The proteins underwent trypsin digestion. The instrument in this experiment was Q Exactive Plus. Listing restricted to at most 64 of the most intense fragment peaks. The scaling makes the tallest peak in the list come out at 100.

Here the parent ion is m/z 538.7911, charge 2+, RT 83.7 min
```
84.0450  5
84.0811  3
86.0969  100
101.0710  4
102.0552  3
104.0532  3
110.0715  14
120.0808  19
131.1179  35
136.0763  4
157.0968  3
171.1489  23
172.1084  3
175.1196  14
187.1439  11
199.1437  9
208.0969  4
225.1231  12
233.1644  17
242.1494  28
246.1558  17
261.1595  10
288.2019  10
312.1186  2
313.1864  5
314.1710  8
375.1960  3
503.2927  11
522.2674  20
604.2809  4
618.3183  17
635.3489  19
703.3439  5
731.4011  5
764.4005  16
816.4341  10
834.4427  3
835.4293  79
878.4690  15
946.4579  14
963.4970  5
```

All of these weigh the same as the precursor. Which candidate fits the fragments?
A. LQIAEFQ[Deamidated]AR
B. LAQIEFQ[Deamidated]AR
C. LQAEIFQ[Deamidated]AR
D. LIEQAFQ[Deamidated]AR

C; LQAEIFQ[Deamidated]AR. How many b and y ions match? 7 for A, 7 for B, 10 for C and 5 for D.

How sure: high
Peaks accounted for:
Imm-E-18 84.0450
Imm-L/I 86.0969
Imm-Q 101.0710
Imm-E 102.0552
Imm-F 120.0808
y1 175.1196
b2-17 225.1231
int(IF-28) 233.1644
b2 242.1494
y2 246.1558
int(IF) 261.1595
b3 313.1864
int(AEI) 314.1710
y3 375.1960
y4 522.2674
y5-17 618.3183
y5 635.3489
y6 764.4005
y7 835.4293
y8-17 946.4579
y8 963.4970